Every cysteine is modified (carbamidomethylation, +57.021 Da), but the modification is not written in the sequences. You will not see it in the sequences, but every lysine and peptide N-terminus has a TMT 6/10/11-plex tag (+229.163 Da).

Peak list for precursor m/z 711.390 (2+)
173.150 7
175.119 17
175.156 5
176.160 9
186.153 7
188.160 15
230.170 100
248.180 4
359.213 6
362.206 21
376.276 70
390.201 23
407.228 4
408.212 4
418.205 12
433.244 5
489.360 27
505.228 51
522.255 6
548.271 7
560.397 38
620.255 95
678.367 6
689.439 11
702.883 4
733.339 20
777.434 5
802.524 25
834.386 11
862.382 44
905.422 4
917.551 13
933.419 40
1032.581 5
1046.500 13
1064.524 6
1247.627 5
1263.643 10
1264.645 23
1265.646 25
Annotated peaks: 230.170 is intact tag | 362.206 is a1 | 376.276 is y1 | 390.201 is b1 | 489.360 is y2 | 505.228 is b2 | 560.397 is y3 | 620.255 is b3 | 689.439 is y4 | 702.883 is precursor-17^2 | 733.339 is b4 | 802.524 is y5 | 834.386 is a5 | 862.382 is b5 | 905.422 is a6 | 917.551 is y6 | 933.419 is b6 | 1032.581 is y7 | 1046.500 is b7
Proposed peptide: CDDLEALK
Assignment confidence: 99%
Alternatives: none found
Mods: only the fixed ones | Elemental formula: C55[13C]8H106N12[15N]2O20S | Monoisotopic mass: 1420.7638 Da | Bonds covered: 7 of 7

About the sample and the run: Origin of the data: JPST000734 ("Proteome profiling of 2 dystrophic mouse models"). The sample under study is from Mus musculus. Recorded for this sample: strain: C57BL/6 background; material: tibialis anterior muscle; health: mixed: healthy and Duchenne muscular dystrophy models; time: 80 weeks of age; multiplexed genotypes: wild type, mdx, mdx52 (3 mice each); fraction: IEF fraction 17. The protein sample was treated with trypsin for digestion. For these measurements the instrument was Q Exactive and fragmentation was done by HCD.